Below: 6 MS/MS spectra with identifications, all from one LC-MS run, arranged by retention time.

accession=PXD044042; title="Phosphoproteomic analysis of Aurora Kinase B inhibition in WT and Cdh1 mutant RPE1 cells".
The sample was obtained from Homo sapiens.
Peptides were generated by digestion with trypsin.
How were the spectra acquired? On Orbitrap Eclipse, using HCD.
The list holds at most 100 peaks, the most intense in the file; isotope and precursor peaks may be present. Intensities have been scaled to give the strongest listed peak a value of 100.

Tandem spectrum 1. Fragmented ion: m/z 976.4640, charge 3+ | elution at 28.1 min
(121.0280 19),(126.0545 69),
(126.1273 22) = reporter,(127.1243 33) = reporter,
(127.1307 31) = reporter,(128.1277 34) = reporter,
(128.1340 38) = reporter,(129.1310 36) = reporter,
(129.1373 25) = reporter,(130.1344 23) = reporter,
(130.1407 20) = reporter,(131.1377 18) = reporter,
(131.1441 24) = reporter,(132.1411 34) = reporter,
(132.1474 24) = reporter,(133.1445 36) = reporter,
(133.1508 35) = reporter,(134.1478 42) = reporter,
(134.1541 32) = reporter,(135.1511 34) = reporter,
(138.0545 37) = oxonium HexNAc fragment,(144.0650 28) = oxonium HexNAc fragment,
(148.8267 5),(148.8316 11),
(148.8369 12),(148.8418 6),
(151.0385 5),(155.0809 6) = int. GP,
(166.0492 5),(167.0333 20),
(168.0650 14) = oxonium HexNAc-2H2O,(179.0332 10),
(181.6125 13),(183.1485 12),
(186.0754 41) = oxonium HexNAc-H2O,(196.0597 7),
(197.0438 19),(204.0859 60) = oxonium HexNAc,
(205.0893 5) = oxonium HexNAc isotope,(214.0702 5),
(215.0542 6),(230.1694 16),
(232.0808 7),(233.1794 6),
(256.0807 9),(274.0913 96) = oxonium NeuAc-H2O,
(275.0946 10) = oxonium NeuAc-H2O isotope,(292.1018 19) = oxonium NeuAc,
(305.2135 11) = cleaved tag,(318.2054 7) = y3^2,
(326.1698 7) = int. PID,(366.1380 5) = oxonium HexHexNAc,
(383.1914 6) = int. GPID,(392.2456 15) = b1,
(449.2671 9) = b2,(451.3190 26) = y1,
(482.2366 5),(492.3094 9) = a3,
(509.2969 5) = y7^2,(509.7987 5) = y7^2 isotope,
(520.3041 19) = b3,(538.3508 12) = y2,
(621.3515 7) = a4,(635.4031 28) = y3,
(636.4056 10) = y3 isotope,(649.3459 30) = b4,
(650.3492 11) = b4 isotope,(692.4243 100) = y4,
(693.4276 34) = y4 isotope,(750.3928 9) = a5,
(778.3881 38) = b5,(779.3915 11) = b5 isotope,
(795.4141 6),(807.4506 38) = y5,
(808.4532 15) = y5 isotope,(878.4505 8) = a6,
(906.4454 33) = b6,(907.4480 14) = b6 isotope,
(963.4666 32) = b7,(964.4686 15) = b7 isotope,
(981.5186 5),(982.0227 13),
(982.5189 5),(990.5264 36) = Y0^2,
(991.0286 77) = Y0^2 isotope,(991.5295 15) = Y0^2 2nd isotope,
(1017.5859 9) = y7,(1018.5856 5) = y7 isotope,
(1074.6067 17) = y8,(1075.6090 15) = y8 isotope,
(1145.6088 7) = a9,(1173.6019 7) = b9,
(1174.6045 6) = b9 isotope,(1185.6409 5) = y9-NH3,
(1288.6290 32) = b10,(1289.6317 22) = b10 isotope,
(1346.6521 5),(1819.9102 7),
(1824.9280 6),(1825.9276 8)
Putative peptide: [TMTpro]-SGAEEQGPIDGPSK[TMTpro] + O-linked sugar of composition HexNAc1Hex1NeuAc2 (+947.323 Da) (site open)
Confidence: strong, 90%

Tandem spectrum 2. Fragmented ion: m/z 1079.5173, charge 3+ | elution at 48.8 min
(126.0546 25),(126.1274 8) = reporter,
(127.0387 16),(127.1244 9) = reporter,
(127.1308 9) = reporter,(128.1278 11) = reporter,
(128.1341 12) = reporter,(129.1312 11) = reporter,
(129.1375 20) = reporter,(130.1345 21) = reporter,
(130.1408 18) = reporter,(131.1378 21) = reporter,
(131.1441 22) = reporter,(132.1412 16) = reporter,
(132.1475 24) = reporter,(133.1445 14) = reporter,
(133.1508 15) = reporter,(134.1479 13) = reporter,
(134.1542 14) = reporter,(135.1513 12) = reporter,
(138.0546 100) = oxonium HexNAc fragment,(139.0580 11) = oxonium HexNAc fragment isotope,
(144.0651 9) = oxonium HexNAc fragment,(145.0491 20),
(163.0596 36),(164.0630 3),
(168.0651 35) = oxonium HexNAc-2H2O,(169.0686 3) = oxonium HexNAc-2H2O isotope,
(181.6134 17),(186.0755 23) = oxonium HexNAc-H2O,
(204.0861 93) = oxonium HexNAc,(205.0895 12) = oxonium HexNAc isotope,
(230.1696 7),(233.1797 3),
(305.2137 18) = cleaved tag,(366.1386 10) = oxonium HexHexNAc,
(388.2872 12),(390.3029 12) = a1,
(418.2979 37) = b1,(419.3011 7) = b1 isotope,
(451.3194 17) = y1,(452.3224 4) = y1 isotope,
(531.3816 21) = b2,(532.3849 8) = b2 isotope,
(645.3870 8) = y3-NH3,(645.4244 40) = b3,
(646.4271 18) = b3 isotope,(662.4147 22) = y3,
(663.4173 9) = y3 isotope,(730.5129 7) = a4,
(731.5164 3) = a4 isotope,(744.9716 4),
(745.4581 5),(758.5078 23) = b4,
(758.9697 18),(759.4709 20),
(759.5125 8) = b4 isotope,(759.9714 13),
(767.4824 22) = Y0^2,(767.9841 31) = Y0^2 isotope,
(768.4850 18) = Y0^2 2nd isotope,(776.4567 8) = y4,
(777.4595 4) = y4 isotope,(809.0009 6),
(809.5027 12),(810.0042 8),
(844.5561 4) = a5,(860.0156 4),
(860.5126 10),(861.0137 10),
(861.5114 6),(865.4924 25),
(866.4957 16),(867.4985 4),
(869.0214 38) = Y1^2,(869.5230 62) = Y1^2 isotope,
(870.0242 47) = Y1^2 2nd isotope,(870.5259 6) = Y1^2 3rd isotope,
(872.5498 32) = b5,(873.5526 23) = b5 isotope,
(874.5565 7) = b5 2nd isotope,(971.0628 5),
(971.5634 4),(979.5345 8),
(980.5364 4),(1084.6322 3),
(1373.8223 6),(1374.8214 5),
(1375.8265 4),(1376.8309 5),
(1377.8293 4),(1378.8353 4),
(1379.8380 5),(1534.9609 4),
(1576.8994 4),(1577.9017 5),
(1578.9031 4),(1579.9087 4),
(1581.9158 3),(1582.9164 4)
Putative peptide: [TMTpro]-LLNINPN[Glycan:HexNAc2Hex8]K[TMTpro]
Confidence: strong, 90%
Monoisotopic mass: 3235.5349 Da | Intensity explained: 75% | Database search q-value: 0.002 | Organism: Homo sapiens

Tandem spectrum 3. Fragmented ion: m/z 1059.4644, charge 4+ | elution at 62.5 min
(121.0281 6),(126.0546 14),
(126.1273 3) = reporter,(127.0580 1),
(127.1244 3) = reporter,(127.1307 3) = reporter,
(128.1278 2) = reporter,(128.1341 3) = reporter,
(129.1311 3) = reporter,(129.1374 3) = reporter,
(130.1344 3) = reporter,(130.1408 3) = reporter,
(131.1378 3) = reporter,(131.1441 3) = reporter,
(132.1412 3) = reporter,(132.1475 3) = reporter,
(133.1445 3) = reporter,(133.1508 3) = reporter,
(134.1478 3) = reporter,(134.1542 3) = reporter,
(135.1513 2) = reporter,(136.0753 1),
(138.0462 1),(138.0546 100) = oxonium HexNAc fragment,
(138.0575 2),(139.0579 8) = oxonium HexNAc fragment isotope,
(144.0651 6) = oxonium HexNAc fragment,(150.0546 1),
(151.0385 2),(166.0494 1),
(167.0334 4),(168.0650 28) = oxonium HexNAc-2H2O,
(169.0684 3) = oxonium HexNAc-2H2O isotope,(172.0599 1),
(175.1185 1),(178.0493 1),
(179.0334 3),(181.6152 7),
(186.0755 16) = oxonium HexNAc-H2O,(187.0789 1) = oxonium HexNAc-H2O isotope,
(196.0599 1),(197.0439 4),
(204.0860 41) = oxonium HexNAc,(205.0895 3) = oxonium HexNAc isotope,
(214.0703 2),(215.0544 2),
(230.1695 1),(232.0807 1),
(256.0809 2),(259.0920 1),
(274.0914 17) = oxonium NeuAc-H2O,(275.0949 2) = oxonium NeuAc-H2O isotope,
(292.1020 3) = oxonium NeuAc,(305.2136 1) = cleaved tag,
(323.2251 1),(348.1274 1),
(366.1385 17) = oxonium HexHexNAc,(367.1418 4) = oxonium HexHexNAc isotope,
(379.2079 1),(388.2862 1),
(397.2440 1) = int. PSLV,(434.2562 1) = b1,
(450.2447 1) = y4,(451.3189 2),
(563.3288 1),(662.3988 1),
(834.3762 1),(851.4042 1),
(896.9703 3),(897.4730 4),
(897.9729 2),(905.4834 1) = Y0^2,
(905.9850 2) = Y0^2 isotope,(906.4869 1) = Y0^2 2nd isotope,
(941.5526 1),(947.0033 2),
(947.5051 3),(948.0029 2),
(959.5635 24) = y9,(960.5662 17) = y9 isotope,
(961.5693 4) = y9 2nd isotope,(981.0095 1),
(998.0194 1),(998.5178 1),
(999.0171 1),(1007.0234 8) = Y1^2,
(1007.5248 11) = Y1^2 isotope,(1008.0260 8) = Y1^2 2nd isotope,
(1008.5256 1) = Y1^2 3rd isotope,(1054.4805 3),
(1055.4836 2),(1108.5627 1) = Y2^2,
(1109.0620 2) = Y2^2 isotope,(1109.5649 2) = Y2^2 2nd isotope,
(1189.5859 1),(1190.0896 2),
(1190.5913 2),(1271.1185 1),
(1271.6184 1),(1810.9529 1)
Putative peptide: [TMTpro]-ENTSDPSLVIAFGR, glycosylated (about 2425 Da of glycan, composition uncertain)
Confidence: strong, 90%

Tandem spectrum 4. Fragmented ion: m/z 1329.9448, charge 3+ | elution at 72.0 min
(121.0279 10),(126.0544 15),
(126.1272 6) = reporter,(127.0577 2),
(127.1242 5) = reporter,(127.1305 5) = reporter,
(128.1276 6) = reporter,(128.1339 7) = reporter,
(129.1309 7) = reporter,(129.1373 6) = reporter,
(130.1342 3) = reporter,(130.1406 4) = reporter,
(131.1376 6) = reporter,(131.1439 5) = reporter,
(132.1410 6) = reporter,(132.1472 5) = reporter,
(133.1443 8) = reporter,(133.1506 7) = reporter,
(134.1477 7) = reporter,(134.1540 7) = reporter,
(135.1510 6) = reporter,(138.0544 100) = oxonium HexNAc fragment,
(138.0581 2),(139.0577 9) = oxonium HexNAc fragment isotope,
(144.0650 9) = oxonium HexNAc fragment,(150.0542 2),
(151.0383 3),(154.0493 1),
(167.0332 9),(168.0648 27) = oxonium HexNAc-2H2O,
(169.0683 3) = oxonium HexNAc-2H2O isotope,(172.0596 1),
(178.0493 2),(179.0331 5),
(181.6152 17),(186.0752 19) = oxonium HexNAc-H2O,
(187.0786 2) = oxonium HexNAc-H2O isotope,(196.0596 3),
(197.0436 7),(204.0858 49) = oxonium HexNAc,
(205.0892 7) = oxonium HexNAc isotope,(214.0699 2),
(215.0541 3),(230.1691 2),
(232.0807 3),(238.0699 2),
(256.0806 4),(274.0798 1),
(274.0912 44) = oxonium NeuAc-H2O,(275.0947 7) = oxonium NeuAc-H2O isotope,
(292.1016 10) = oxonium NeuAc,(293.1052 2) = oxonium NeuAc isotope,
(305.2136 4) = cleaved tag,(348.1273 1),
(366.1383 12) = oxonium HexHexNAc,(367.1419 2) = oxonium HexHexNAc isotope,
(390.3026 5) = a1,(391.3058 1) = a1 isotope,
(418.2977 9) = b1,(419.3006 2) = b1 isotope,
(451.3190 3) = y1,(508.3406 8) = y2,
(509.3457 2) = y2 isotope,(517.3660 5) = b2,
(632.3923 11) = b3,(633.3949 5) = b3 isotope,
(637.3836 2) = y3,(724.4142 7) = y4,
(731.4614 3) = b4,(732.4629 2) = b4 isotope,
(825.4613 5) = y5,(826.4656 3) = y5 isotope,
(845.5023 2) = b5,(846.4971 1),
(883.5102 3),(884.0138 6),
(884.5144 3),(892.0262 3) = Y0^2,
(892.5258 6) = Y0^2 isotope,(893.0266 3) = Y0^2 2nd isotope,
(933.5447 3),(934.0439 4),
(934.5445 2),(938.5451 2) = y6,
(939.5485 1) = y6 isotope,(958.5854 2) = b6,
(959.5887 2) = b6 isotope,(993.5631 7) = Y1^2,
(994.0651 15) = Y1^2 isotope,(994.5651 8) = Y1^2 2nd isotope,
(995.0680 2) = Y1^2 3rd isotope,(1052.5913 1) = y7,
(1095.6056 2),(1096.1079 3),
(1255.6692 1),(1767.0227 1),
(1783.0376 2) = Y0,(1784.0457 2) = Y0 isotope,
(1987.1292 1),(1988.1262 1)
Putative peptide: [TMTpro]-IVDVN[Glycan:HexNAc4Hex5NeuAc2]LTSEGK[TMTpro]
Confidence: strong, 90%
Monoisotopic mass: 3986.8109 Da | Intensity explained: 81% | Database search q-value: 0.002 | Organism: Homo sapiens

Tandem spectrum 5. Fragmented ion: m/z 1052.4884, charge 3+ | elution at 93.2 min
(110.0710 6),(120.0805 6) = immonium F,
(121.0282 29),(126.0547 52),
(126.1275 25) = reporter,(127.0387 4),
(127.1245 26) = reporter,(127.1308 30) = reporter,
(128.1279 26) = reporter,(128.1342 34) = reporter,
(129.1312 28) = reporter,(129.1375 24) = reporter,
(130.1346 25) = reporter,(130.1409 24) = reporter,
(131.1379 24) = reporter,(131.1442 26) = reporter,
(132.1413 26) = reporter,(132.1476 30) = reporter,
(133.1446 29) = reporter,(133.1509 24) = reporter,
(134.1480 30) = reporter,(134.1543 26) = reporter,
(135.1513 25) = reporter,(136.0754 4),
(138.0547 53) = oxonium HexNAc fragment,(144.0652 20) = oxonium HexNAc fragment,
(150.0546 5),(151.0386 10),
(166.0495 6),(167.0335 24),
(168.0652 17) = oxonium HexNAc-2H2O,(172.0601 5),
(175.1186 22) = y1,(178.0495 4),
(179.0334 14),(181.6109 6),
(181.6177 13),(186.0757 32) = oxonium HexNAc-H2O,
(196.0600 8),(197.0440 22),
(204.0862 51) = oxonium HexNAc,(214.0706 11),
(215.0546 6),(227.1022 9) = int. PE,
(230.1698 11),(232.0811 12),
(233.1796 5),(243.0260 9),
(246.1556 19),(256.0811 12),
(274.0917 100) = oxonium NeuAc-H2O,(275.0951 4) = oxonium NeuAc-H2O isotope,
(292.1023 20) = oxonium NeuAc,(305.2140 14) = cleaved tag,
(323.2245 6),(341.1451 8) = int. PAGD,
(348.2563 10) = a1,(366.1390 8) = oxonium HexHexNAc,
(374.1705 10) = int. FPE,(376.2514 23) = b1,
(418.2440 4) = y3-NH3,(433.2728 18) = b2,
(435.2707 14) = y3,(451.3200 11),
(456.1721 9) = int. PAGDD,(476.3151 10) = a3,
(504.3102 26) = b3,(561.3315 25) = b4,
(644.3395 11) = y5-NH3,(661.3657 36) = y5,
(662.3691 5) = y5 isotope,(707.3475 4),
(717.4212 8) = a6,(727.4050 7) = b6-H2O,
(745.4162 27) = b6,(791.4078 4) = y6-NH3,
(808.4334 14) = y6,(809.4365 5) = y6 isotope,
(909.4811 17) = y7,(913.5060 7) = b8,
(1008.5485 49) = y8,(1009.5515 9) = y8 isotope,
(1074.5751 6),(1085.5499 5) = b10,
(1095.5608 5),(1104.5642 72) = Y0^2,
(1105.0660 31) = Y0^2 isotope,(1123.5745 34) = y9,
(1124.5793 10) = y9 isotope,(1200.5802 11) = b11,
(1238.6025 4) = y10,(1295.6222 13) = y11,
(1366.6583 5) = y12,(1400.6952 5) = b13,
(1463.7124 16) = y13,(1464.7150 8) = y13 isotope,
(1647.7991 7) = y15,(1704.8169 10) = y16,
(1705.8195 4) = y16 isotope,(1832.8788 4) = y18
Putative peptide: [TMTpro]-AGAGPSPAGDDVTFPEFLR plus O-linked sugar of composition HexNAc1Hex1NeuAc2 (+947.323 Da), site not determined
Confidence: strong, 90%

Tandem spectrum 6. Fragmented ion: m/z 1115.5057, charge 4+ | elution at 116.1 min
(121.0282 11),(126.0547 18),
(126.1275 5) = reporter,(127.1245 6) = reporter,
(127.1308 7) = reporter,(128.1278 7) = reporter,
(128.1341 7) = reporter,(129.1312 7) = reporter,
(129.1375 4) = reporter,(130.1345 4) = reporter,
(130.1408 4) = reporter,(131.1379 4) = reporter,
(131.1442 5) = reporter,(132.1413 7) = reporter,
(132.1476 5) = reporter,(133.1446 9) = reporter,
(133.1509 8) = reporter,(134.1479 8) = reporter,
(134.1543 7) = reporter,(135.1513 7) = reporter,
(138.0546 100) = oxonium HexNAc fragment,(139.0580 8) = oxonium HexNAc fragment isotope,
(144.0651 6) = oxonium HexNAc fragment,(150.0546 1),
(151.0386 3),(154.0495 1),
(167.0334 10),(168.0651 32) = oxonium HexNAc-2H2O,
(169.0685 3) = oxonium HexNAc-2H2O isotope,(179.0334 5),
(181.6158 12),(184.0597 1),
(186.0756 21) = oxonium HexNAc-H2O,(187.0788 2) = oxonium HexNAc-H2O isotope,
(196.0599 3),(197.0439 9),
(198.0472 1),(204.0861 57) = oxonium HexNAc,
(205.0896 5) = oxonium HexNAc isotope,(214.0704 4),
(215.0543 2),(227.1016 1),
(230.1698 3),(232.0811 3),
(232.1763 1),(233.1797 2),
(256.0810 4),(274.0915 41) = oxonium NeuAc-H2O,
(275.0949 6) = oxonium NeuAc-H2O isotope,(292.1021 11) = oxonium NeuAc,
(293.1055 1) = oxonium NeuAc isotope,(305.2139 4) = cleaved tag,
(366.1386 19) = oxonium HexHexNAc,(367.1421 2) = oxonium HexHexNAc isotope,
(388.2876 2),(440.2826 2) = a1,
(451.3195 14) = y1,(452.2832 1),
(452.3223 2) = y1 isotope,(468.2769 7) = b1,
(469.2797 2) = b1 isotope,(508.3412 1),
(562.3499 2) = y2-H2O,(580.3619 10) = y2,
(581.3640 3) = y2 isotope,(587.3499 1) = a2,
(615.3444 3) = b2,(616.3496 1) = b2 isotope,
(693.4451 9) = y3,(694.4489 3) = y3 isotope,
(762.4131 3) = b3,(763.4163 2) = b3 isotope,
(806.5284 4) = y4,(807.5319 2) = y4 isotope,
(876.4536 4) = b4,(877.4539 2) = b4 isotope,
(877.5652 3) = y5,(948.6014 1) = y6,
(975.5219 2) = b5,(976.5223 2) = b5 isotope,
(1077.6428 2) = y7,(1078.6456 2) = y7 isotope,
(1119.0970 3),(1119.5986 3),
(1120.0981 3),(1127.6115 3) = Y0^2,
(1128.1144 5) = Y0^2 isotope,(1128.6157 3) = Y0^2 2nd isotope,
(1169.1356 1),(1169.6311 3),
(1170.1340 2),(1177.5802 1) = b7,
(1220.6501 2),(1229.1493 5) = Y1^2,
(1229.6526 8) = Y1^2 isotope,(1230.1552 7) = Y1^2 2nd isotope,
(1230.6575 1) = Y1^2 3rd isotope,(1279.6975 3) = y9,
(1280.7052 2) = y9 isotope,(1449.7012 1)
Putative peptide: [TMTpro]-YFFN[Glycan:HexNAc4Hex5NeuAc2]VSDEAALLEK[TMTpro]
Confidence: strong, 90%
Monoisotopic mass: 4457.9903 Da | Intensity explained: 82% | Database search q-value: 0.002 | Organism: Homo sapiens